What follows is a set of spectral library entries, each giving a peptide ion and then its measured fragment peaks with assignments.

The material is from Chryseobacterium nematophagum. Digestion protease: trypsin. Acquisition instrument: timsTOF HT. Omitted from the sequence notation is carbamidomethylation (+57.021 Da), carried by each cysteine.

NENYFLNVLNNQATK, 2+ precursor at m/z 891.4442
  (1782.972 999)
  (1782.794 231)
  (1781.833 287)
  (1780.882 902)
  (1764.859 157)
  (1763.900 115)
  (1763.792 91)
  (1761.868 66)
  (1761.858 73)
  (1738.945 59)
  (1717.926 50)
  (1701.789 87)
  (1677.795 86)
  (1552.824 83)
  (1551.694 74)
  (1541.776 63)
  (1492.656 49)
  (1424.746 48) <y12>
  (1340.611 54)
  (1261.693 257) <y11>
  (1239.713 174)
  (1238.569 67)
  (1190.575 55)
  (1139.500 368)
  (1114.618 176) <y10>
  (1085.564 69)
  (1012.510 54)
  (1002.535 65)
  (1001.546 164) <y9>
  (994.462 70) <b8>
  (977.444 99) <b8-17>
  (898.450 51)
  (897.461 48)
  (887.495 159) <y8>
  (869.448 114)
  (861.394 59)
  (851.399 94)
  (839.907 54)
  (824.893 56)
  (798.389 47)
  (788.430 510) <y7>
  (781.356 213) <b6>
  (768.841 56)
  (764.329 92) <b6-17>
  (719.377 60)
  (675.345 260) <y6>
  (668.268 188) <b5>
  (643.393 49)
  (640.280 67)
  (634.219 72)
  (625.379 158)
  (565.195 48)
  (561.293 78) <y5>
  (551.272 53)
  (526.308 174)
  (521.205 144)
  (521.195 134) <b4>
  (476.176 51)
  (443.270 52)
  (425.184 71) <NYF internal>
  (414.220 52)
  (358.133 160) <b3>
  (344.198 51)
  (341.109 52) <b3-17>
Confidence: confident

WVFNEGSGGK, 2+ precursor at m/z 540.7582
  (1081.534 142)
  (1081.490 124)
  (1079.560 132)
  (1063.484 158)
  (935.451 31)
  (895.415 54)
  (894.431 172) <y9>
  (873.471 38)
  (826.285 31)
  (795.365 999) <y8>
  (762.923 38)
  (756.413 33)
  (753.418 31)
  (737.388 34)
  (735.269 34)
  (696.892 77)
  (696.877 32)
  (688.357 36)
  (659.263 55)
  (654.065 38)
  (650.368 39)
  (648.301 138)
  (648.294 201) <y7>
  (632.303 35)
  (631.264 48) <y7-17>
  (625.334 35)
  (624.328 32)
  (618.322 61)
  (616.981 31)
  (615.318 34)
  (592.287 34)
  (591.367 34)
  (590.347 59)
  (587.263 36)
  (583.273 66)
  (574.798 33)
  (569.295 34)
  (535.779 33)
  (534.263 53)
  (534.250 42) <y6>
  (532.255 53) <parent-17(2+)>
  (530.239 31) <b4-17>
  (529.940 48)
  (526.603 31)
  (509.240 58)
  (502.603 47)
  (502.271 39)
  (500.291 37)
  (495.699 31)
  (495.157 37)
  (483.191 33)
  (475.624 32)
  (467.187 37)
  (466.240 45)
  (453.259 33)
  (441.738 31)
  (421.256 34)
  (414.221 31)
  (405.214 131) <y5>
  (405.195 32)
  (396.100 31)
  (389.683 36)
  (388.200 79)
  (286.153 84) <b2>
Confidence: confident

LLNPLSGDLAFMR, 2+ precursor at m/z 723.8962
  (1448.821 14)
  (1446.785 47) <parent>
  (1429.747 28)
  (1428.784 17)
  (1344.658 48)
  (1235.680 24)
  (1231.581 22)
  (1220.622 106)
  (1220.612 325) <y11>
  (1203.586 35) <y11-17>
  (1202.602 54) <y11-18>
  (1186.562 64)
  (1185.592 32)
  (1174.649 15)
  (1115.640 22)
  (1115.546 17)
  (1106.568 999) <y10>
  (1088.563 48) <y10-18>
  (1056.530 15)
  (1023.554 19)
  (1020.514 17)
  (1020.508 31)
  (1009.514 145) <y9>
  (949.472 52)
  (902.466 16)
  (896.429 525) <y8>
  (847.422 16)
  (818.441 21)
  (809.423 32)
  (809.395 292) <y7>
  (808.422 24)
  (784.414 18)
  (768.383 19)
  (762.382 15)
  (752.381 59) <y6>
  (735.391 21)
  (725.708 32)
  (712.365 14)
  (685.341 16)
  (672.341 16)
  (667.342 20) <y12(2+)>
  (651.325 14)
  (643.657 17)
  (637.350 122) <y5>
  (637.326 22)
  (618.334 46)
  (599.323 15)
  (593.785 31)
  (592.801 19)
  (584.263 18)
  (563.770 18)
  (554.779 15)
  (534.326 14) <b5-17>
  (525.264 26)
  (524.268 82) <y4>
  (524.257 22)
  (453.226 45) <y3>
  (438.269 18) <b4>
  (412.220 20) <NPLS internal>
  (395.196 19)
  (341.217 71) <b3>
  (325.188 21) <LNP internal>
  (308.160 24)
  (298.174 23) <PLS internal>
Confidence: confident

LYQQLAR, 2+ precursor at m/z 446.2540
  (891.561 35)
  (891.458 165)
  (890.475 57)
  (872.439 40)
  (845.440 36)
  (826.453 24)
  (788.397 20)
  (779.402 37)
  (778.422 583) <y6>
  (768.342 25)
  (763.428 19)
  (763.402 29)
  (762.392 21)
  (761.404 20)
  (744.379 28)
  (722.372 20)
  (678.393 46)
  (646.334 24)
  (615.359 999) <y5>
  (603.284 20)
  (598.328 137) <y5-17>
  (597.350 40)
  (597.337 238)
  (581.302 36)
  (580.330 27)
  (580.315 17)
  (573.347 24)
  (563.300 44)
  (557.254 17)
  (549.356 98)
  (533.273 24) <b4>
  (532.320 17)
  (519.263 19)
  (488.295 22)
  (487.298 254) <y4>
  (474.197 17)
  (471.203 20)
  (470.269 23) <y4-17>
  (459.877 17)
  (450.220 18)
  (448.701 21)
  (436.724 39)
  (432.188 20)
  (428.525 25)
  (426.885 28)
  (424.226 18)
  (421.266 39)
  (421.254 113)
  (420.187 17) <YQQ internal>
  (414.219 32)
  (403.131 17)
  (389.242 21)
  (368.207 30)
  (359.243 32) <y3>
  (359.236 39)
  (359.215 17)
  (355.157 18)
  (353.179 31)
  (322.192 37)
  (322.186 40)
  (290.666 22)
  (277.152 16) <b2>
  (249.161 43) <a2>
  (246.157 23) <y2>
Confidence: confident

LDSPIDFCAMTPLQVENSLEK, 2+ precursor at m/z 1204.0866
  (2412.167 41)
  (2411.113 61)
  (2408.360 17)
  (2407.152 999) <parent>
  (2405.271 41)
  (2405.093 39)
  (2391.116 23)
  (2389.146 66)
  (2388.254 11)
  (2346.172 32)
  (2093.029 32)
  (1620.790 12)
  (1459.764 10)
  (1459.744 13) <y13>
  (1388.707 15) <y12>
  (1252.544 15) <b11 M+1>
  (1251.537 11) <b11>
  (1174.549 10)
  (1157.633 19)
  (1156.614 36) <y10>
  (1150.490 20) <b10>
  (1144.073 17)
  (1134.482 13)
  (1090.024 18) <y19(2+)>
  (1059.567 22) <y9>
  (1046.507 15) <y18(2+)>
  (948.413 27) <b8>
  (945.479 18)
  (818.424 24) <y7>
  (805.423 16)
  (789.408 11)
  (788.380 38) <b7>
  (719.362 11) <y6>
  (628.356 13)
  (537.195 17)
  (526.286 26) <b5>
  (298.177 11)
Confidence: confident